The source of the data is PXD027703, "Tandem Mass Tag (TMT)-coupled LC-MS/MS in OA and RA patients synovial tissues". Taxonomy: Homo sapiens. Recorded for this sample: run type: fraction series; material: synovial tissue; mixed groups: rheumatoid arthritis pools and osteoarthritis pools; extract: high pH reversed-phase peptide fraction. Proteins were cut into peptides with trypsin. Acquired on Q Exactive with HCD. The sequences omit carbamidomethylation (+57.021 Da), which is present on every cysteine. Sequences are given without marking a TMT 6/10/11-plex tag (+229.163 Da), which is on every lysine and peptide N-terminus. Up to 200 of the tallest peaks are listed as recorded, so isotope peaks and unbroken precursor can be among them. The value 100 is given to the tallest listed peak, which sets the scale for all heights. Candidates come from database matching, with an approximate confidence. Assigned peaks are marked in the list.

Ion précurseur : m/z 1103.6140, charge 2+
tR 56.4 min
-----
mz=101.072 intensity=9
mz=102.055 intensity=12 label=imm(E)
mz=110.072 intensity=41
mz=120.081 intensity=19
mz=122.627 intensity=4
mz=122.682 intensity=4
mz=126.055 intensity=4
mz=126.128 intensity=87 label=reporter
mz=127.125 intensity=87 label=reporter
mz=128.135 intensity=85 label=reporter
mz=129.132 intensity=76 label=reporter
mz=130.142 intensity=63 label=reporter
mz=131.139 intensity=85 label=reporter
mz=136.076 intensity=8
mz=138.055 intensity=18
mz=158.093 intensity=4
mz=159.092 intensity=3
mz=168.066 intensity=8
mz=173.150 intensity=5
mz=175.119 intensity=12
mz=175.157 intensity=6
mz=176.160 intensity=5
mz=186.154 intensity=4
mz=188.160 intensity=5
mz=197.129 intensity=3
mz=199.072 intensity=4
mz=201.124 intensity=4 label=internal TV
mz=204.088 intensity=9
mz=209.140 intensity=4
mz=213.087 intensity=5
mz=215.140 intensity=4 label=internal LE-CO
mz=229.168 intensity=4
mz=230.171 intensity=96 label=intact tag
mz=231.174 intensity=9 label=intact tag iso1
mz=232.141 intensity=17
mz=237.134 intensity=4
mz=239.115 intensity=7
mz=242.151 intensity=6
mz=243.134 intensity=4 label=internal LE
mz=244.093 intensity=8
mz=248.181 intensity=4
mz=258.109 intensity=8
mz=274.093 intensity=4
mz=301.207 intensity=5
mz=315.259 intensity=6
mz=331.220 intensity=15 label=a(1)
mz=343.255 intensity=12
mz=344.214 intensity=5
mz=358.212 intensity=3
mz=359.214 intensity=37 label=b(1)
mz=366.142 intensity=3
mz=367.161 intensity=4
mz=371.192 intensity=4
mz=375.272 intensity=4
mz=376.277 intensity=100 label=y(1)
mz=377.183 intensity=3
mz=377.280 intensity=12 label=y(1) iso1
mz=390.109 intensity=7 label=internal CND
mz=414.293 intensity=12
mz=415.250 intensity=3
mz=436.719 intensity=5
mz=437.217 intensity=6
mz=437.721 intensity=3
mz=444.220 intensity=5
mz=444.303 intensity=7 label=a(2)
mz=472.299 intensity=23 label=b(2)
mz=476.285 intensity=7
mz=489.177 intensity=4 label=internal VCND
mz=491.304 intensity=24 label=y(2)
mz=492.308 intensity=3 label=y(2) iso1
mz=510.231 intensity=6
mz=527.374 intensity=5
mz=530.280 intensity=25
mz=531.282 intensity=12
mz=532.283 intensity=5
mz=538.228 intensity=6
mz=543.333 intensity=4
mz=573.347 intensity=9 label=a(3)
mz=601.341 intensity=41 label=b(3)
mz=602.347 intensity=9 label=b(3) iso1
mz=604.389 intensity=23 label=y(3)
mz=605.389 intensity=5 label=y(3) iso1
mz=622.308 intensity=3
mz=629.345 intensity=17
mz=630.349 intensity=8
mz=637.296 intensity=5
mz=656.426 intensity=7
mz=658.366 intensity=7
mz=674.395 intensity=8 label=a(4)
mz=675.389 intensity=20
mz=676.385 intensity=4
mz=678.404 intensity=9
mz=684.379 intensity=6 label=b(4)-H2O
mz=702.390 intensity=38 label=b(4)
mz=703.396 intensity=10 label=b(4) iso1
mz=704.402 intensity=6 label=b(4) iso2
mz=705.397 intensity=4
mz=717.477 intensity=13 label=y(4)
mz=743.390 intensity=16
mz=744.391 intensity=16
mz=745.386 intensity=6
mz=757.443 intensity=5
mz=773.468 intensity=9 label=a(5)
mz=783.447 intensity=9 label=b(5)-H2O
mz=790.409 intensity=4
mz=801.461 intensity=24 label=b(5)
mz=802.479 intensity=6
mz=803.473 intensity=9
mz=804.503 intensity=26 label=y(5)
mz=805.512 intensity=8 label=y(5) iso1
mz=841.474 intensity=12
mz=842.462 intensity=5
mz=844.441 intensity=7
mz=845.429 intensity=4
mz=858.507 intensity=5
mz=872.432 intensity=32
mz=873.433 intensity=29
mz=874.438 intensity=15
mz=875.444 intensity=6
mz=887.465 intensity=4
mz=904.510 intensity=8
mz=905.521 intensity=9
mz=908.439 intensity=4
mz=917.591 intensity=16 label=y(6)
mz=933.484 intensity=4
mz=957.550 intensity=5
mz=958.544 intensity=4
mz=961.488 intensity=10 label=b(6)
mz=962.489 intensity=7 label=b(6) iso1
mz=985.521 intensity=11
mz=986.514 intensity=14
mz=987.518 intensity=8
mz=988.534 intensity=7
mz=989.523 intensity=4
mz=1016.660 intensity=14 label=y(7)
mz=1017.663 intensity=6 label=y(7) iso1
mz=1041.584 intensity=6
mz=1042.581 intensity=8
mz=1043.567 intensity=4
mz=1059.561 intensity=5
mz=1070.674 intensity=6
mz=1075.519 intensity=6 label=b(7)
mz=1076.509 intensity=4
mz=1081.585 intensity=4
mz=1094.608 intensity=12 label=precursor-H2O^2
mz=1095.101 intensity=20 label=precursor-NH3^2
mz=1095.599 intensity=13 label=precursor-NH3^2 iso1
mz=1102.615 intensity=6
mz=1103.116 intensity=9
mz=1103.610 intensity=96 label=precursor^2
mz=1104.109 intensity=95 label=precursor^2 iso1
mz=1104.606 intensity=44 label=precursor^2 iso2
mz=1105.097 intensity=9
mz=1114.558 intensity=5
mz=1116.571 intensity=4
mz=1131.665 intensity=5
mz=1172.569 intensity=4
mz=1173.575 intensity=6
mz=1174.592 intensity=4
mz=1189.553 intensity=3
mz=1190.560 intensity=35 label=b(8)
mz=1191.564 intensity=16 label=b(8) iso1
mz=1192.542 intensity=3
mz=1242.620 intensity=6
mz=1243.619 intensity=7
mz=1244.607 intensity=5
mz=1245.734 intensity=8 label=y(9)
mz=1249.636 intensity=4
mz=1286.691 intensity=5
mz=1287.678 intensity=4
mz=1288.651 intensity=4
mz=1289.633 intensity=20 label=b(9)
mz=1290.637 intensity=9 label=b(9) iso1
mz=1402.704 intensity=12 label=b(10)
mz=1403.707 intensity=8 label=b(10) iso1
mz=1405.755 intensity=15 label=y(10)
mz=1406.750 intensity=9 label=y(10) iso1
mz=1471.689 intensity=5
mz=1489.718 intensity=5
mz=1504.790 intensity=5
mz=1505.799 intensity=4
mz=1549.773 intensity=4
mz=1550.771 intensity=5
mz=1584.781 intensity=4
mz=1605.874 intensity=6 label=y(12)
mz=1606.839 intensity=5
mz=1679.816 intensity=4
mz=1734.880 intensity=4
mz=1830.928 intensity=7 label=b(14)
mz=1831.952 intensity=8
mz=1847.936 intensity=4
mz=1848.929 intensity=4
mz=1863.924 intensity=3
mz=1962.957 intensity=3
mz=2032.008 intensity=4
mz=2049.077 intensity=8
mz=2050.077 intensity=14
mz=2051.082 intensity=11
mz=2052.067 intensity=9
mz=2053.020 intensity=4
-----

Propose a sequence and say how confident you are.
ELETVCNDVLSLLDK
Probability correct: 99%
Lower-ranked matches: none close

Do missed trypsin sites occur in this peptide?
No, none.

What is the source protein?
14-3-3 protein eta (YWHAH, Q04917), residues 92 to 106.

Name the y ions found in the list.
y1, y2, y3, y4, y5, y6, y7, y9, y10 and y12.

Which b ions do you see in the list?
b1, b2, b3, b4, b5, b6, b7, b8, b9, b10 and b14.